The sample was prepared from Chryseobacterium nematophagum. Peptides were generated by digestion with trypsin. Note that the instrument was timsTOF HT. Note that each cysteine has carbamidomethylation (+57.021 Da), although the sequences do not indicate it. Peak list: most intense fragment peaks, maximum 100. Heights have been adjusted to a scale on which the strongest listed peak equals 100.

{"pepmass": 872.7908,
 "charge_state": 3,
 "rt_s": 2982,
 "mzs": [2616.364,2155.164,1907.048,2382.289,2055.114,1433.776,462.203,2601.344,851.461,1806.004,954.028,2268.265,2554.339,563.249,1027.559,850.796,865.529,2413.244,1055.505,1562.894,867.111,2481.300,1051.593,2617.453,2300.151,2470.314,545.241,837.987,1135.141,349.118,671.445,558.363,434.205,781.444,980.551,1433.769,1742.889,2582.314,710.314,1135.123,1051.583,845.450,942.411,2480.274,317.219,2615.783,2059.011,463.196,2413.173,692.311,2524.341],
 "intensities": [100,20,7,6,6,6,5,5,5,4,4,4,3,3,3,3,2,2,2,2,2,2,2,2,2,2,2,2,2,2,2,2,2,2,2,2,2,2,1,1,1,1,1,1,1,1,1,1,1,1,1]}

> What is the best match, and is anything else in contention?
M[+15.9949]SNITFTMIKPDAVADGHIGAILGK
Confidence in the match: 99%

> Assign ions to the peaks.
- 317.219: y3
- 349.118: b3
- 434.205: a4
- 462.203: b4
- 545.241: b5-H2O
- 558.363: y6
- 563.249: b5
- 671.445: y7
- 692.311: b6-H2O
- 710.314: b6
- 781.444: y16++
- 837.987: y17++
- 851.461: precursor-CH4SO+++
- 865.529: y9
- 867.111: precursor-NH3+++
- 942.411: b8
- 954.028: y19++
- 980.551: y10
- 1027.559: y20++
- 1051.593: y11
- 1055.505: b9
- 1433.776: y15
- 1806.004: y18
- 1907.048: y19
- 2059.011: b19
- 2155.164: y21
- 2268.265: y22
- 2300.151: b22
- 2382.289: y23
- 2413.244: b23
- 2616.364: precursor

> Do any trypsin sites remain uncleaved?
No missed cleavages.